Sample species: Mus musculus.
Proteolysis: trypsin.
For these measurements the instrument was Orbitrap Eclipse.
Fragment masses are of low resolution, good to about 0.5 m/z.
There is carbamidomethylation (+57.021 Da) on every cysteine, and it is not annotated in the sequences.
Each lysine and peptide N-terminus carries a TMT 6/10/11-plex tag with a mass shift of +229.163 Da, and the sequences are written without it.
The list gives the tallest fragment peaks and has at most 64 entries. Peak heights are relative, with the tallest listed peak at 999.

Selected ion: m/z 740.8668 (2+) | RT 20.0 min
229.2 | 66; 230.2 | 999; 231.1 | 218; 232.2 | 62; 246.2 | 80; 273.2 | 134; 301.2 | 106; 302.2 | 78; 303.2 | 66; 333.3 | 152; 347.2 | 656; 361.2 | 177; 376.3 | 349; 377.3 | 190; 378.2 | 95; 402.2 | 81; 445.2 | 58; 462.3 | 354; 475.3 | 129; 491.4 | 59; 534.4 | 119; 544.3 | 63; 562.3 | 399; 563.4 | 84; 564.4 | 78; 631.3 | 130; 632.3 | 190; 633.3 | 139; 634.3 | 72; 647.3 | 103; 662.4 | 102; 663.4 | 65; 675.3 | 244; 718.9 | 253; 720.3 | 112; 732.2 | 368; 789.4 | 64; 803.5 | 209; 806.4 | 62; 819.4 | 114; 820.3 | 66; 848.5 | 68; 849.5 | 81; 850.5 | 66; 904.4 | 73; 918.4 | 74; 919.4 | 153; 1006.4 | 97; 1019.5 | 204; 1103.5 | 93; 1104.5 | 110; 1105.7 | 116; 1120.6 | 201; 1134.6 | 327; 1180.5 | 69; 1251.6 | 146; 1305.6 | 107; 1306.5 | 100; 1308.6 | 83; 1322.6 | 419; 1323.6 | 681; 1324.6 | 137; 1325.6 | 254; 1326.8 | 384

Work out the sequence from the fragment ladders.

For the precursor at m/z 740.8668 in charge state 2+, the neutral mass is 1479.719 Da.

y-ion series, C-terminus onward, starting at 19.018 (water plus a proton):
y2 246.2: +227.2 = a gap that could be A + R, or L/I + N, or Q + V
y3 347.2: +101.0 = T
y4 462.3: +115.1 = D
y 806.4: +344.1 = a stretch of undetermined residues
y 919.4: +113.0 = L/I
y 1006.4: +87.0 = S
y 1120.6: +114.2 = N
From: last y ion; to: whole peptide (MH+); difference: 360.1 = M with the terminal +229.16

b ladder, read from the N-terminal end, beginning with a proton (1.007):
b1 361.2: +360.2 = M with the terminal +229.16
b2 475.3: +114.1 = N
b3 562.3: +87.0 = S
b4 675.3: +113.0 = L/I
b5 803.5: +128.2 = Q
b6 904.4: +100.9 = T
b7 1019.5: +115.1 = D
b8 1134.6: +115.1 = D
Between the last b ion and the whole peptide (MH+ - H2O): 328.1 = a stretch of undetermined residues

These singly charged ions give only part of the sequence: MNSLQTDDT[227.2]. Each L may be isoleucine.

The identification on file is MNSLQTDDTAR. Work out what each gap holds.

AR weighs 227.138, for the gap of 227.2.
The whole peptide comes to 1479.719 Da, against 1479.719 measured.

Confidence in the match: almost certain, 99%
Fragment matches: 347.2 = y3; 562.3 = b3; 732.2 = precursor-H2O++; 462.3 = y4; 1134.6 = b8; 675.3 = b4; 803.5 = b5; 1019.5 = b7; 1120.6 = y10; 361.2 = b1; 919.4 = y8; 333.3 = a1; 475.3 = b2; 534.4 = a3; 647.3 = a4; 1006.4 = y9; 1103.5 = y10-NH3; 563.4 = b3 iso1; 246.2 = y2; 904.4 = b6; 229.2 = y2-NH3; 789.4 = y7-NH3; 544.3 = b3-H2O; 806.4 = y7; 445.2 = y4-NH3